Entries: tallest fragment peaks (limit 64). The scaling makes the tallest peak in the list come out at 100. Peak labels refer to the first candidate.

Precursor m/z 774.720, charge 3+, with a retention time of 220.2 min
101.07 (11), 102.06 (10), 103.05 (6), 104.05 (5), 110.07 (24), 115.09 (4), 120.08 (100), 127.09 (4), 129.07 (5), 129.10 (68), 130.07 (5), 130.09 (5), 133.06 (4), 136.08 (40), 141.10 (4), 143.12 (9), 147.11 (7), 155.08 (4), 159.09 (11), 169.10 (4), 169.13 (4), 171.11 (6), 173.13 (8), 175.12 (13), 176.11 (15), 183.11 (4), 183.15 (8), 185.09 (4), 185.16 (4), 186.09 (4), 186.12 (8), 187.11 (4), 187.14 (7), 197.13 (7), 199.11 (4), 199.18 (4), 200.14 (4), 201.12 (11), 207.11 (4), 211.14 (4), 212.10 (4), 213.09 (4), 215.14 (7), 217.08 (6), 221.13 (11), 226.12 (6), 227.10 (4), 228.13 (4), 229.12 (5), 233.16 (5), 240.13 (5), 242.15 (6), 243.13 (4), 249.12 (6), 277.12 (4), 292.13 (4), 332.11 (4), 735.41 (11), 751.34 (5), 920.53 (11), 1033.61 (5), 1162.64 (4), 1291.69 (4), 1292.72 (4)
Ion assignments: y(1) 175.12 | y(7) 735.41 | y(9) 920.53 | y(10) 1033.61 | y(11) 1162.64 | y(12) 1291.69 | b(2) 249.12 | a(2) 221.13 | internal-TDD 332.11 | immonium Q 101.07 | immonium E 102.06 | immonium F 120.08 | immonium Y 136.08
Proposed peptides:
* FTDDYQLFEELGKGAFSVVR via the M+1 peak (confidence 90%)
Mods: none
Share of listed intensity explained: 39%
Taxon: Homo sapiens
Observed mass: 2321.138 Da (M+1 peak)
Order not fixed by the main ion series: F1-T2, D3-F8, G12-K13, G14-V19

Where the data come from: Origin (species): Homo sapiens. Protease for the digest: trypsin. Fragment ions were generated by HCD.